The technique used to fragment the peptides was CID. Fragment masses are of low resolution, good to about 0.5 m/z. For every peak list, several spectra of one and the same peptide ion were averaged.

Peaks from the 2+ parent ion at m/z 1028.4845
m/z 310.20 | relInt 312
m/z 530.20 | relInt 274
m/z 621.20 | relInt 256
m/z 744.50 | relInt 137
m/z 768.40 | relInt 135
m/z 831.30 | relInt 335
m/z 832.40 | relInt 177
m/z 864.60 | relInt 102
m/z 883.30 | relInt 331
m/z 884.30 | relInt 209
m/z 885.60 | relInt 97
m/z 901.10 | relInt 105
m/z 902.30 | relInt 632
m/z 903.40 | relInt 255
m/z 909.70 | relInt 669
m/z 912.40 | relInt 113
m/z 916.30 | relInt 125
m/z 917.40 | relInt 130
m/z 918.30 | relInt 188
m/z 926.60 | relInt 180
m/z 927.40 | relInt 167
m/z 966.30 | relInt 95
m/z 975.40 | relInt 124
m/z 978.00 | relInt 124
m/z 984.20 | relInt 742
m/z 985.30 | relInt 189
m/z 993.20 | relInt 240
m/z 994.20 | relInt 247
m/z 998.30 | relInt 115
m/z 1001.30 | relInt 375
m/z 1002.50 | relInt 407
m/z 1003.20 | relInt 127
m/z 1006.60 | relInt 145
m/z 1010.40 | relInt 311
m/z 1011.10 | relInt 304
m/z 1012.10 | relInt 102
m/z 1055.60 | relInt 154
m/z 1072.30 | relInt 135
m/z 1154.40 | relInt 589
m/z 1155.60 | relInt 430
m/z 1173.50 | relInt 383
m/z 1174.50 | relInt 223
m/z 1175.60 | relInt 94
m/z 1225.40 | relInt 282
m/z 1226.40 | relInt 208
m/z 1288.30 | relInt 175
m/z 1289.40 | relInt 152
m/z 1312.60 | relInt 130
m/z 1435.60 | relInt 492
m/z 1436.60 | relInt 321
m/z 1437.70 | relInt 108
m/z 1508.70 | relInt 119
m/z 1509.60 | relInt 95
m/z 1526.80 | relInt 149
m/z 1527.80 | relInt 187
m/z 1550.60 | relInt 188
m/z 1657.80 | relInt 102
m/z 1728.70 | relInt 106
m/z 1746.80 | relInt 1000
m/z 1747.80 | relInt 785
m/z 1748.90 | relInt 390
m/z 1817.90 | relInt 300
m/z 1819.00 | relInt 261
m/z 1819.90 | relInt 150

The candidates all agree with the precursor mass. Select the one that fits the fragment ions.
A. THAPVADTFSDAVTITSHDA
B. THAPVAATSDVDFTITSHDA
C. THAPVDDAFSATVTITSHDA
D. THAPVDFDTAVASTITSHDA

D fits best. Matched b and y ions by option: 12 for A, 13 for B, 14 for C and 25 for D.

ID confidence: 0.99
Marked peaks: b3 at 310.20 | y5 at 530.20 | b6 at 621.20 | y7 at 744.50 | b7 at 768.40 | y8 at 831.30 | y8 iso1 at 832.40 | b8 at 883.30 | b8 iso1 at 884.30 | y9 at 902.30 | y9 iso1 at 903.40 | y18 2+ at 909.70 | b18 2+ at 926.60 | b9-H2O at 966.30 | y19 2+ at 978.00 | b9 or b19 2+ at 984.20 | y10 at 1001.30 | b10 at 1055.60 | y11 at 1072.30 | b11 at 1154.40 | b11 iso1 at 1155.60 | y12 at 1173.50 | y12 iso1 at 1174.50 | b12 at 1225.40 | b12 iso1 at 1226.40 | y13 at 1288.30 | y13 iso1 at 1289.40 | b13 at 1312.60 | y14 at 1435.60 | y14 iso1 at 1436.60 | b15-H2O at 1508.70 | b15-H2O iso1 at 1509.60 | b15 at 1526.80 | y15 at 1550.60 | y17-H2O at 1728.70 | y17 at 1746.80 | y17 iso1 at 1747.80 | y18 at 1817.90 | y18 iso1 at 1819.00